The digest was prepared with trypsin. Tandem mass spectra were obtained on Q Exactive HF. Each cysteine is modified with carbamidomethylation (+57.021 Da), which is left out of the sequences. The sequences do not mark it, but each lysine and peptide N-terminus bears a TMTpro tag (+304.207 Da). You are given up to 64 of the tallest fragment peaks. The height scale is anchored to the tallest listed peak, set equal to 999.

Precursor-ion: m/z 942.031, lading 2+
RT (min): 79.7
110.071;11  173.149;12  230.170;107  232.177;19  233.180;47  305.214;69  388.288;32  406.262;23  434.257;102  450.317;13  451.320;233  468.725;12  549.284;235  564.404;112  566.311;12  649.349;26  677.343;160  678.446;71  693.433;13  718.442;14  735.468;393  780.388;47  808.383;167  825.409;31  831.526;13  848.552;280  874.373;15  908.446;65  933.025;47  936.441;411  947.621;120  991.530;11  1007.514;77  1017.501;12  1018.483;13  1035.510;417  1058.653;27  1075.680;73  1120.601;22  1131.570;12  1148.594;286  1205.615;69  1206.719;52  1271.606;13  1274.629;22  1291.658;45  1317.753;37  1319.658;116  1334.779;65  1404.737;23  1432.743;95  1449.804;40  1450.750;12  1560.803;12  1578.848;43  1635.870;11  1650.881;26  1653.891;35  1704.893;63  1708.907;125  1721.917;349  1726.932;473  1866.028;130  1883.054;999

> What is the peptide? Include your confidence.
1) EDQMQVIGNLK, probability 99%

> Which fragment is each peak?
  451.320 y1
  564.404 y2
  678.446 y3
  735.468 y4
  848.552 y5
  947.621 y6
  1075.680 y7
  1206.719 y8
  1334.779 y9
  1449.804 y10
  434.257 b1
  549.284 b2
  677.343 b3
  808.383 b4
  936.441 b5
  1035.510 b6
  1148.594 b7
  1205.615 b8
  1319.658 b9
  1432.743 b10
  718.442 y4-NH3
  831.526 y5-NH3
  1058.653 y7-NH3
  1317.753 y9-NH3
  1017.501 b6-H2O
  1018.483 b6-NH3
  1131.570 b7-NH3
  406.262 a1
  649.349 a3
  780.388 a4
  908.446 a5
  1007.514 a6
  1120.601 a7
  1291.658 a9
  933.025 precursor-H2O 2+
  1883.054 precursor
  305.214 whole tag

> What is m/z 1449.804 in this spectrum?
You are looking at y10 at m/z 1449.804, which corresponds to the last 10 residues (DQMQVIGNLK), charge 1+.

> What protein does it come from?
Talin 2 (Tln2, D3ZA84), residues 1300 to 1310 (shared; other genes: 1).

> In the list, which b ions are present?
b1, b2, b3, b4, b5, b6, b7, b8, b9 and b10.

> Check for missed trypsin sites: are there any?
No site was missed.